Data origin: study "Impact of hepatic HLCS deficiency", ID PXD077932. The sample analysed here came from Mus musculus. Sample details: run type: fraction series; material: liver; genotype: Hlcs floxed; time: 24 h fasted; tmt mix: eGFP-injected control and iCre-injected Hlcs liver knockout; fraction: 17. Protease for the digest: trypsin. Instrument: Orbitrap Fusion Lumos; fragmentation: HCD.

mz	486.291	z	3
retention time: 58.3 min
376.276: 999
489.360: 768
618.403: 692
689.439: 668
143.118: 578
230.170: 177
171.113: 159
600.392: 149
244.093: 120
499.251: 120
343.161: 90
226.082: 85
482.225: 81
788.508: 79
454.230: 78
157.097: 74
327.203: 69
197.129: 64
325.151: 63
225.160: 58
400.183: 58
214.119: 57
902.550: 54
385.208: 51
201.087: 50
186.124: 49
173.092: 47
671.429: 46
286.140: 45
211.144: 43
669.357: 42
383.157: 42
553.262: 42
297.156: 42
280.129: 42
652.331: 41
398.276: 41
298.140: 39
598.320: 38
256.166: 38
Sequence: GIVGVENVAELK[TMT6plex]
Conf.: near certain, 99%
Could also be: none
Modifications: a TMT 6/10/11-plex tag on K12
Chemical formula: C62[13C]4H114N15[15N]O20
Calculated monoisotopic mass: 1455.8500 Da
Explained intensity: 88%
Cleavages seen: 8 of 11
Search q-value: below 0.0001
From protein: Glycogen phosphorylase, liver form (Pygl, Q9ET01)
Taxon: Mus musculus
Neutral mass: 1455.851 Da
Residues whose order the peaks leave open: G1-I2, V3-G4, V5-E6
Marked peaks: 143.118 = a2; 157.097 = int(VG); 171.113 = b2; 173.092 = int(AE-CO); 186.124 = int(NV-CO); 201.087 = int(AE); 214.119 = int(NV); 226.082 = int(EN-H2O); 230.170 = whole tag; 244.093 = int(EN); 256.166 = int(VGV); 286.140 = int(GVE); 325.151 = int(VEN-H2O); 327.203 = b4; 343.161 = int(VEN); 376.276 = y1; 385.208 = int(VGVE); 400.183 = int(GVEN); 489.360 = y2; 600.392 = y3-H2O; 618.403 = y3; 652.331 = b7-NH3; 669.357 = b7; 671.429 = y4-H2O; 689.439 = y4; 788.508 = y5; 902.550 = y6